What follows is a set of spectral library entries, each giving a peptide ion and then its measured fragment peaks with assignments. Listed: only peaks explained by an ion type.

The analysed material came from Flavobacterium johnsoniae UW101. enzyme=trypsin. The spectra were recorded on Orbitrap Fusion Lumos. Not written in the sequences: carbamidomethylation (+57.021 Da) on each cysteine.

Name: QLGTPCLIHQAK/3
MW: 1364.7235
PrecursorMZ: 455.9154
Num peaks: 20
129.102 47 y1-18
131.081 59 internal-GT-28
147.113 30 y1
159.077 23 internal-GT
214.155 29 a2
224.140 26 b2-18
225.123 22 b2-17
230.095 25 internal-PC-28
258.091 49 internal-PC
266.125 23 internal-HQ
329.182 24 y3-17
346.209 44 y3
364.233 29 internal-LIH
483.268 69 y4
483.764 100 y8^2
596.353 29 y5
639.290 20 b6-18
709.433 31 y6
869.471 32 y7
966.525 22 y8
Match probability: 99%

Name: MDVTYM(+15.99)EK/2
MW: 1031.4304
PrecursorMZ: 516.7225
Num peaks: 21
104.052 87 M immonium
129.102 18 y1-18
130.086 10 y1-17
136.076 6 Y immonium
147.113 17 y1
219.080 43 a2
247.075 100 b2
258.145 12 y2-18
276.155 11 y2
346.143 11 b3
359.193 18 y3-64
423.191 32 y3
522.256 23 y4-64
586.254 44 y4
623.304 52 y5-64
687.301 86 y5
722.371 55 y6-64
786.370 50 y6
837.397 67 y7-64
883.383 8 y7-18
901.396 62 y7
Match probability: 99%

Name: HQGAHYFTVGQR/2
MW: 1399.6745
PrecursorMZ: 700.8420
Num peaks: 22
136.074 4 Y immonium
175.118 12 y1
186.087 5 internal-QG
248.113 9 b2-18
249.098 28 b2-17
266.124 52 b2
305.135 6 b3-18
323.146 8 b3
360.198 7 y3
366.188 8 a4
394.182 14 b4
504.254 10 y8^2
560.315 7 y5
623.311 21 y11-18^2
623.806 23 y11-17^2
692.332 9 parent-17^2
707.383 23 y6
870.445 33 y7
1007.503 31 y8
1078.538 13 y9
1135.561 100 y10
1263.618 25 y11
Match probability: 99%

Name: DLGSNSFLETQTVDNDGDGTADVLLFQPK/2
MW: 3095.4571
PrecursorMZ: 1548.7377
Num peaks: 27
244.166 100 y2
346.138 15 internal-GSNS
349.152 13 internal-NSF
354.215 42 y3-18
355.198 58 y3-17
372.186 18 internal-LGSN
372.224 39 y3
469.203 13 b5-18
487.217 13 b5
519.292 49 y4
556.238 18 b6-18
632.379 62 y5
703.305 21 b7-18
704.293 23 b7-17
721.315 25 b7
745.459 54 y6
816.384 16 b8-18
817.381 25 b8-17
834.401 23 b8
844.528 40 y7
959.558 21 y8
960.558 22 y8+i
1188.661 48 y11
1360.706 48 y13
1589.777 21 y15
1590.784 32 y15+i
1704.807 31 y16
Match probability: 99%